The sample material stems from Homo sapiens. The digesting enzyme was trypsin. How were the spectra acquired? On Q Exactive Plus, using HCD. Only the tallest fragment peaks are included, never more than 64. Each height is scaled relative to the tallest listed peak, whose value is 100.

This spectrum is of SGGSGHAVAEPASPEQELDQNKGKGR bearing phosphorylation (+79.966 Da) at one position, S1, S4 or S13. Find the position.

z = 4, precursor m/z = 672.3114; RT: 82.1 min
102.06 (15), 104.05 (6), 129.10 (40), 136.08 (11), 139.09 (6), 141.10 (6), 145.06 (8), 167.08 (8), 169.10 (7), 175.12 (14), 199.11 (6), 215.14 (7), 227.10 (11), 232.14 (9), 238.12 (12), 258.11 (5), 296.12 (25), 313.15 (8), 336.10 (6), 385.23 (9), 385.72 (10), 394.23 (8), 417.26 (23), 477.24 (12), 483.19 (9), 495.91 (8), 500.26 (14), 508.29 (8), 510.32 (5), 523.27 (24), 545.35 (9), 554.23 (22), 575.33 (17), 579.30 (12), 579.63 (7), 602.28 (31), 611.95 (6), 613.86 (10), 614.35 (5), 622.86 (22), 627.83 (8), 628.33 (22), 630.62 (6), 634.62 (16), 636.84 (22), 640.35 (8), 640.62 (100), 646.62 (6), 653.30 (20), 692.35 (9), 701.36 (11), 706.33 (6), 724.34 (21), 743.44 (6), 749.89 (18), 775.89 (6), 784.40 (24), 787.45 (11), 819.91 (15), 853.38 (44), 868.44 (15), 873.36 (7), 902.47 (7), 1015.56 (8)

The site is S13, and the peptide is written SGGSGHAVAEPAS[Phospho]PEQELDQNKGKGR. When tested against b7 at 554.23, b9 at 724.34 and b10 at 853.38, the placement at S13 holds and the placement at S4 does not. Fits S13, not S1: b7 at 554.23, b9 at 724.34 and b10 at 853.38.

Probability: 99%
What each peak is: {"y1": 175.12, "y2": 232.14, "y4": 417.26, "y5": 545.35, "y7": 787.45, "y7(2+)": 394.23, "y8": 902.47, "y9": 1015.56, "y9(2+)": 508.29, "y11(2+)": 636.84, "y12(2+)": 701.36, "y13(2+)": 749.89, "y13(3+)": 500.26, "y16(3+)": 611.95, "b2": 145.06, "b6": 483.19, "b7": 554.23, "b8": 653.30, "b9": 724.34, "b10": 853.38, "y7-17(2+)": 385.72, "y11-18(2+)": 627.83, "y11-17(2+)": 628.33, "y12-18(2+)": 692.35, "y14-98(2+)": 784.40, "y15-98(2+)": 819.91, "y16-98(2+)": 868.44, "b9-18": 706.33, "int(PA-28)": 141.10, "int(PA)": 169.10, "int(EP-28)": 199.11, "int(EP)": 227.10, "int(EQ)": 258.11, "int(PAS[Phospho])": 336.10, "immonium E": 102.06}